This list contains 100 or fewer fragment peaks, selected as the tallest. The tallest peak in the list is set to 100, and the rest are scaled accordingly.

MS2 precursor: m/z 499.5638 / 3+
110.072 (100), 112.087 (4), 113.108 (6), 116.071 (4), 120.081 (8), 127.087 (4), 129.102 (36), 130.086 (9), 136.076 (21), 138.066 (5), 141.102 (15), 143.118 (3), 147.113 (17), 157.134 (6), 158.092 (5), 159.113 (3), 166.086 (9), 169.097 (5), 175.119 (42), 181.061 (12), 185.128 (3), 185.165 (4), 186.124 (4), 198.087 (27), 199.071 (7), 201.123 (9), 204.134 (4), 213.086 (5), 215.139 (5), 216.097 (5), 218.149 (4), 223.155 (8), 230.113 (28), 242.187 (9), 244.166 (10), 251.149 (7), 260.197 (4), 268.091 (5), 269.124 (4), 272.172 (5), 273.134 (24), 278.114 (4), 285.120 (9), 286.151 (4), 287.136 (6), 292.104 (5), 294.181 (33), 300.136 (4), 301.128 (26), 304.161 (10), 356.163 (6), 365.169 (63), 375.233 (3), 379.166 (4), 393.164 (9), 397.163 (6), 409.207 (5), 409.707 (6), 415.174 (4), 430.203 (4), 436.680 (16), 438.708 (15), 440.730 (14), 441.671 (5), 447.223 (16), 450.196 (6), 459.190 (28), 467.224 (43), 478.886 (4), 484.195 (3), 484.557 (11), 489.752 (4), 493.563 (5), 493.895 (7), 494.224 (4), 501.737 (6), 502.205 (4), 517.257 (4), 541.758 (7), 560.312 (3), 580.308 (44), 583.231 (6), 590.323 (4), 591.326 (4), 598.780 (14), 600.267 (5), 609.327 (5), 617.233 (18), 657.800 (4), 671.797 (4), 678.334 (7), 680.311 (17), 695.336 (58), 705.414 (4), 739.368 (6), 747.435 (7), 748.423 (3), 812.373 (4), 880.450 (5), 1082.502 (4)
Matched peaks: 110.072 immonium H | 112.087 immonium R-NH3 | 136.076 immonium Y | 158.092 y(1)-NH3 | 175.119 y(1) | 273.134 a(2) | 278.114 internal YN | 286.151 y(2)-H2O | 287.136 y(2)-NH3 | 301.128 b(2) | 304.161 y(2) | 393.164 b(6)-NH3^2+ | 397.163 b(3)-H2O | 415.174 b(3) | 440.730 y(6)^2+ | 450.196 y(3)-NH3 | 459.190 b(7)^2+ | 467.224 y(3) | 484.195 b(4)-H2O | 493.563 precursor-H2O^3+ | 493.895 precursor-H2O^3+ isotope | 502.205 b(4) | 541.758 y(8)^2+ | 580.308 y(4) | 598.780 y(9)^2+ | 617.233 b(5) | 671.797 y(10)-NH3^2+ | 680.311 y(10)^2+ | 695.336 y(5) | 880.450 y(6) | 1082.502 y(8)
Peptide matches:
  HYNSDK[Carbamidomethyl]DLYER [strong]
Formula: C64H93N19O23; Calculated monoisotopic mass: 1495.6692 Da; Precursor mass error: +0.3 ppm; Share of listed intensity explained: 48%; Bond coverage: 10 of 10; Precursor neutral mass: 1495.670 Da; Stretches of unproven order: none

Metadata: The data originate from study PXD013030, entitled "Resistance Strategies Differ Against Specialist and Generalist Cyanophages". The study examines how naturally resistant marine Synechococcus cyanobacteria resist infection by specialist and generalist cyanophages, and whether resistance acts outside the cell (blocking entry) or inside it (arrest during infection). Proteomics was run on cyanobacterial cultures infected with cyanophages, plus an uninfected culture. Digestion: trypsin. Instrument and fragmentation method: Q Exactive, HCD.